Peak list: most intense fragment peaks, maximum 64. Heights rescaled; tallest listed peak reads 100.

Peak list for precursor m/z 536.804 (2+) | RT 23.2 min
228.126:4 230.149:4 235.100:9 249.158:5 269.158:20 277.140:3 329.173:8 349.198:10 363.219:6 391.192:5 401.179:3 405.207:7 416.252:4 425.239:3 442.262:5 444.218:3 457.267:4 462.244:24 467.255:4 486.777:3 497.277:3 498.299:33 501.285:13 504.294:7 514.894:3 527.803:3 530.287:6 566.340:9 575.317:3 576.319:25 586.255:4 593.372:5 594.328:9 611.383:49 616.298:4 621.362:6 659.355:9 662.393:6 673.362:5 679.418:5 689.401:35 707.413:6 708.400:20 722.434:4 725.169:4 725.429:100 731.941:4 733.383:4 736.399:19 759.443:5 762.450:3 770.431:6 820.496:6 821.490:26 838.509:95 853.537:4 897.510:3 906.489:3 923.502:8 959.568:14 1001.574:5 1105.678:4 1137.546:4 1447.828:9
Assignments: internal TK 230.149; b2 235.100; y2 269.158; y6++ 363.219; internal YLN 391.192; internal LNIT 442.262; b4-H2O 444.218; internal NITK 457.267; y4 498.299; y8++ 501.285; precursor-H2O++ 527.803; b5 575.317; y5-H2O 593.372; y5 611.383; y6-H2O 707.413; y6-NH3 708.400; y6 725.429; y7-H2O 820.496; y7-NH3 821.490; y7 838.509; b8-H2O 923.502; y8 1001.574
Call: AYLNITKHL
Estimated confidence: 99%
Calculated monoisotopic mass: 1071.6077 Da | Explained intensity: 59% | Cleavages seen: 6 of 8 | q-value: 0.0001 | Protein match: DNA polymerase kappa (POLK, Q9UBT6) | Protein positions: 200-208 | Precursor neutral mass: 1071.593 Da | Order not fixed by the main ion series: T6-K7, H8-L9

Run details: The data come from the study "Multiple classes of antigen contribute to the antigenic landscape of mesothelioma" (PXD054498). Sample source (organism): Homo sapiens. Conditions of this sample: material: pleural effusion cells; clinical group: epithelioid malignant pleural mesothelioma; extract: HLA class I peptides (W6/32 immunoprecipitation). The peptides went into the measurement without being digested by a protease. What were the spectra measured on? Bruker Daltonics timsTOF series.